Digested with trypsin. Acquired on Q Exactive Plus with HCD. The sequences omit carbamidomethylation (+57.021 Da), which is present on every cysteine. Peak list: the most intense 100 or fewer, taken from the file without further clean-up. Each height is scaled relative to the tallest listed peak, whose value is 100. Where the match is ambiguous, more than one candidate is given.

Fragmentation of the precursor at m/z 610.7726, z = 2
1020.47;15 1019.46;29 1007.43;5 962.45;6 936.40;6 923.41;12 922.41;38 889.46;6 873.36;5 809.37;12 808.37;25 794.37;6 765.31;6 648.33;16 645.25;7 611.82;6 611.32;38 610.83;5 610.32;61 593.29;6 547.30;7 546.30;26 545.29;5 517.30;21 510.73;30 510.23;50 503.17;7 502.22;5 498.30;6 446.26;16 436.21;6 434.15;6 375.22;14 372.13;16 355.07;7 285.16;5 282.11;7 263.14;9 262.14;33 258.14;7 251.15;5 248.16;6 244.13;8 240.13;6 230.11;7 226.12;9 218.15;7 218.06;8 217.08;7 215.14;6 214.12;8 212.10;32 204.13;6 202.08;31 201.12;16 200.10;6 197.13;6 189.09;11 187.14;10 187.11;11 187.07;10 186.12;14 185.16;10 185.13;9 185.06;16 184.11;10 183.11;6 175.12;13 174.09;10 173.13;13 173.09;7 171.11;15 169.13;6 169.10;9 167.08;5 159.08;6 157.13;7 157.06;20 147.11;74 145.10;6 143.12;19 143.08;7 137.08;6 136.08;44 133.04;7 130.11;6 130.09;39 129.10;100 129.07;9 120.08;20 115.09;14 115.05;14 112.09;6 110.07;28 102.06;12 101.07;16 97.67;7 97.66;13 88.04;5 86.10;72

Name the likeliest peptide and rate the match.
SNPNCMAALDK
ID confidence: very high

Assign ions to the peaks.
86.10 = immonium L/I, 88.04 = immonium D, 129.10 = y1-H2O, 130.09 = y1-NH3, 130.11 = y1-H2O iso1, 133.04 = immonium C(cam), 147.11 = y1, 174.09 = a2, 185.06 = b2-NH3, 202.08 = b2, 244.13 = y2-H2O, 262.14 = y2, 263.14 = y2 iso1, 282.11 = b3-NH3, 372.13 = int. PNC, 375.22 = y3, 434.15 = int. CMAA, 446.26 = y4, 503.17 = int. PNCM, 510.23 = y9(2+), 510.73 = y9(2+) iso1, 517.30 = y5, 645.25 = int. PNCMAA, 648.33 = y6, 808.37 = y7, 809.37 = y7 iso1, 922.41 = y8, 923.41 = y8 iso1, 1019.46 = y9, 1020.47 = y9 iso1

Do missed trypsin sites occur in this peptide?
No.

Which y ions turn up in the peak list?
y1, y2, y3, y4, y5, y6, y7, y8 and y9.

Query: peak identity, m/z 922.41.
That's y8 at m/z 922.41, in other words the last 8 residues (NCMAALDK), charge 1+.